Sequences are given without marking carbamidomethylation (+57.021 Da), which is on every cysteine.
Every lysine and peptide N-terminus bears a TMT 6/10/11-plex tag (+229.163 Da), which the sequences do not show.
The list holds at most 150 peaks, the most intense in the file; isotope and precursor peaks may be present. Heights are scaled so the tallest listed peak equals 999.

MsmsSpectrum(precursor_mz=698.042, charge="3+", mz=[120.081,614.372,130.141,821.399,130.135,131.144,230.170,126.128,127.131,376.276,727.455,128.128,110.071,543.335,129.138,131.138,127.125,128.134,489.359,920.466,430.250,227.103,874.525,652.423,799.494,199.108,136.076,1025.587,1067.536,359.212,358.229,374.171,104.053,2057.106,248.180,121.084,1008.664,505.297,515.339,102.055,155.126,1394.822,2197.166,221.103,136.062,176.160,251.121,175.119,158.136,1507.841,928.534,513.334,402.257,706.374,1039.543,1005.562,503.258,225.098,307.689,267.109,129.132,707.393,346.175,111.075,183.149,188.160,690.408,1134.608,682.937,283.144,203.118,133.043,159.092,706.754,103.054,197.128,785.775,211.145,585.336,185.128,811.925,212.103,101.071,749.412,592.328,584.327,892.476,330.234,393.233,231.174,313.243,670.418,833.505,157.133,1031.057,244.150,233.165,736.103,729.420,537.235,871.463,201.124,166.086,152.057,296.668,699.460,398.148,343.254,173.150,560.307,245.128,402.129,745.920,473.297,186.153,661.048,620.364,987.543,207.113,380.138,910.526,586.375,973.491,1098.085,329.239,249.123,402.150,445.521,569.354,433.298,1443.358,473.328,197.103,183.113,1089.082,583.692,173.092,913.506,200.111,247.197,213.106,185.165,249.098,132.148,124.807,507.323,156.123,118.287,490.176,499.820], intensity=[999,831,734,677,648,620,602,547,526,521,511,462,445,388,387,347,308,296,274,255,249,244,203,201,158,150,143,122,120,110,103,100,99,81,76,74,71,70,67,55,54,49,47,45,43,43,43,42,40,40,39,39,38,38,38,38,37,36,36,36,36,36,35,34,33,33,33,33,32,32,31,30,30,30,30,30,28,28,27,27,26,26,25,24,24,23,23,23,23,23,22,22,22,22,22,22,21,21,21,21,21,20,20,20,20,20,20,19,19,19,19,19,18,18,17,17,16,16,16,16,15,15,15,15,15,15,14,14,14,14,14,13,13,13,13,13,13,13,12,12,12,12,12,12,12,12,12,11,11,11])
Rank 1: QFSNDVFPEFYLK
Certainty: very strong, 99%
Modified residues: only the fixed ones
Molecular formula: C95[13C]8H148N18[15N]2O26
Share of listed intensity explained: 62%
Bond coverage: 12 of 12
Source protein: Collagen alpha-3(VI) chain (COL6A3, P12111)
Residues: 1479-1491
Cleavage: one end was not made by the enzyme
Annotation:
101.071  imm(Q)
102.055  imm(E)
120.081  imm(F)
121.084  imm(F) iso1
126.128  reporter ion
127.125  reporter ion
127.131  reporter ion
128.128  reporter ion
128.134  reporter ion
129.132  reporter ion
129.138  reporter ion
130.135  reporter ion
130.141  reporter ion
131.138  reporter ion
131.144  reporter ion
132.148  reporter ion iso1
136.076  imm(Y)
230.170  tag ion
231.174  tag ion iso1
330.234  a1
358.229  b1
374.171  int(FPE)
376.276  y1
489.359  y2
505.297  b2
537.235  int(PEFY)
592.328  b3
652.423  y3
706.374  b4
799.494  y4
821.399  b5
892.476  a6
910.526  y5-H2O
920.466  b6
928.534  y5
1025.587  y6
1039.543  a7
1067.536  b7

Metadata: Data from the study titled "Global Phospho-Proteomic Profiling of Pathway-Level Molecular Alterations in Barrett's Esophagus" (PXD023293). The sample derives from Homo sapiens. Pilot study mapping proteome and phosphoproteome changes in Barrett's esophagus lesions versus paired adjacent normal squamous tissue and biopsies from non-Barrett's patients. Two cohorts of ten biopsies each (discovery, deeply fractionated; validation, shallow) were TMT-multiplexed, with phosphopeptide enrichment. Sample details: material: esophageal biopsy; multiplexed: Barrett's esophagus, paired adjacent normal and non-Barrett's control biopsies. The protease used was trypsin. The measurements were made on Q Exactive HF-X. Multiply charged fragments may be listed at their singly charged m/z, since the data were charge-deconvoluted.